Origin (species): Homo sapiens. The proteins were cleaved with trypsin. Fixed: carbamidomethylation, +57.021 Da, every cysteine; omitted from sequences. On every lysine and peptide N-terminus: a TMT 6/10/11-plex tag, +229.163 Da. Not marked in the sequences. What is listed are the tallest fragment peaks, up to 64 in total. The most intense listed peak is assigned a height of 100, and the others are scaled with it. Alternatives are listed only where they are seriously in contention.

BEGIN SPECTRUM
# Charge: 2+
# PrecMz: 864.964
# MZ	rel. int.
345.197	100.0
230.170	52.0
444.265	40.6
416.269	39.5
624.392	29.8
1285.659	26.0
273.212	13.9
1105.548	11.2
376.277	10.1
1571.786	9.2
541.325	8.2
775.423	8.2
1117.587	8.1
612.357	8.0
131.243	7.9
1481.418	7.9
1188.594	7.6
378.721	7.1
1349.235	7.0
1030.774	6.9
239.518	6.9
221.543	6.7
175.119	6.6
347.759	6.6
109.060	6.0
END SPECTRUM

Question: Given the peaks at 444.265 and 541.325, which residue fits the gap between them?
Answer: A gap of 97.060 fits proline (P), residue mass 97.053.

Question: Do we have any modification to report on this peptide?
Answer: No reportable modification.

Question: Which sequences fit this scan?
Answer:
1) DVPAYSQDTFK (confidence 0.99)

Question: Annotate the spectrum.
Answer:
ion	m/z
tag ion	230.170
b1	345.197
y1	376.277
a2	416.269
b2	444.265
b3	541.325
b4	612.357
y3	624.392
b5	775.423
b8	1105.548
y7	1117.587
y8	1188.594
y9	1285.659

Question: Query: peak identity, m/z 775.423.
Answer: m/z: 775.423 | Ion: b5 | Description: the first 5 residues (DVPAY), charge 1+

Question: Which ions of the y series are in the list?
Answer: y1, y3, y7, y8 and y9.

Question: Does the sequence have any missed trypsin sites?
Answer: No missed cleavages.